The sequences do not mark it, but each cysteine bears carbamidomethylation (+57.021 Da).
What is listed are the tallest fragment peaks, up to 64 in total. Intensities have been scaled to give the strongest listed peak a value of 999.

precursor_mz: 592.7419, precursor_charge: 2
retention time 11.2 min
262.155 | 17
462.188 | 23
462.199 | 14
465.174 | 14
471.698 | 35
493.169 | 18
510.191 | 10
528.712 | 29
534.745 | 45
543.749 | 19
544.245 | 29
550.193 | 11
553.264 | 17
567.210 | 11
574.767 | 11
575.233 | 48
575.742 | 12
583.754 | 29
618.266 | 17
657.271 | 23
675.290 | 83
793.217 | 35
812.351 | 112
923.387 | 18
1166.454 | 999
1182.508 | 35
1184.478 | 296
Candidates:
  QDEHGY(ph)ISR (0.99)
Modifications: phosphorylation on Y6
Molecular formula: C46H70N15O20P
Calculated mass: 1183.4659 Da
Precursor mass error: +2.8 ppm
Species: Homo sapiens
Annotated peaks:
262.155 | 17 "y2"
462.188 | 23 "y7-H2O++"
462.199 | 14 "unassigned"
465.174 | 14 "unassigned"
471.698 | 35 "unassigned"
493.169 | 18 "b4-NH3"
510.191 | 10 "b4"
528.712 | 29 "y8++"
534.745 | 45 "unassigned"
543.749 | 19 "precursor-H3PO4++"
544.245 | 29 "unassigned"
550.193 | 11 "b5-NH3"
553.264 | 17 "unassigned"
567.210 | 11 "b5"
574.767 | 11 "unassigned"
575.233 | 48 "unassigned"
575.742 | 12 "unassigned"
583.754 | 29 "unassigned"
618.266 | 17 "y4"
657.271 | 23 "y5-H2O"
675.290 | 83 "y5"
793.217 | 35 "b6-NH3"
812.351 | 112 "y6"
923.387 | 18 "y7-H2O"
1166.454 | 999 "unassigned"
1182.508 | 35 "unassigned"
1184.478 | 296 "precursor"

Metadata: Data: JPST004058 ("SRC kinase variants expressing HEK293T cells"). The origin of the sample is Homo sapiens. Experimental condition: strain: HEK293T; material: cell lysate; extract: TiO2 phosphopeptide enrichment. The proteins were cleaved with trypsin.